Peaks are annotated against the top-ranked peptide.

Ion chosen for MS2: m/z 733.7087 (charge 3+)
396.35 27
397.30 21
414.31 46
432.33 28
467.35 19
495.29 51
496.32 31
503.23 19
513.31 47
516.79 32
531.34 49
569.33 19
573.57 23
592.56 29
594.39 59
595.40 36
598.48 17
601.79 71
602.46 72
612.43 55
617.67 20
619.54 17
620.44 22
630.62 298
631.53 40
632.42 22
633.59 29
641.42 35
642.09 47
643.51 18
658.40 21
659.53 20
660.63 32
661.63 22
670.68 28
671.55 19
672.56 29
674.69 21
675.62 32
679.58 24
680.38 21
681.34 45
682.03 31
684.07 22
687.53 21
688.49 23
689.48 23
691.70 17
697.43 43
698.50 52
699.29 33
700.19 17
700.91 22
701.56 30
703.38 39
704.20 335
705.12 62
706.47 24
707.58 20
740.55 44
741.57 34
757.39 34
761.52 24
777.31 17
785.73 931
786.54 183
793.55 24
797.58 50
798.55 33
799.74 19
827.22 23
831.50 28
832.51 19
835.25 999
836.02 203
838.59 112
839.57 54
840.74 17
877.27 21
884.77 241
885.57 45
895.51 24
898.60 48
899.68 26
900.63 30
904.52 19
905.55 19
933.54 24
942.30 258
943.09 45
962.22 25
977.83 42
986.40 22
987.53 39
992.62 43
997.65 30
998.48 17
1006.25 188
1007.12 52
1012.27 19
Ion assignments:
y15 2+	835.25
y14 2+	785.73
y13 2+	704.20
y12 2+	630.62
y17 2+	942.30
y16 2+	884.77
y19 2+	1006.25
y8	838.59
y8 iso1	839.57
b6	531.34
b5	432.33
b8	793.55
Candidate: STGADVVYFGGLH(cam)PEAGPLVR
Probability correct: 0.60
Other contenders: STGADVVYFGGLHPE(cam)AGPLVR (0.15)
Localization is not certain.
Measured neutral mass: 2198.104 Da

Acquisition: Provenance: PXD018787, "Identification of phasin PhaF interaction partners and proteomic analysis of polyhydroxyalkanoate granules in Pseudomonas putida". Organism(s): Pseudomonas putida KT2440. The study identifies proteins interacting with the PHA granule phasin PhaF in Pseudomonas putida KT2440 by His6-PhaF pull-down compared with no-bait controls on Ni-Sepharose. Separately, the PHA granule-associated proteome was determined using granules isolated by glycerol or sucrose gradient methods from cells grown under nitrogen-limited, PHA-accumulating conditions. Sample conditions: strain: KT2440; material: PHA granules; medium: M63 nitrogen-limited minimal medium with 15 mM sodium octanoate; time: 24 hours; extract: sucrose gradient granule isolation. The proteins were cleaved with trypsin. Instrument used: LTQ Orbitrap Velos. Fragmentation used: CID. Fragment m/z values are accurate only to about 0.5.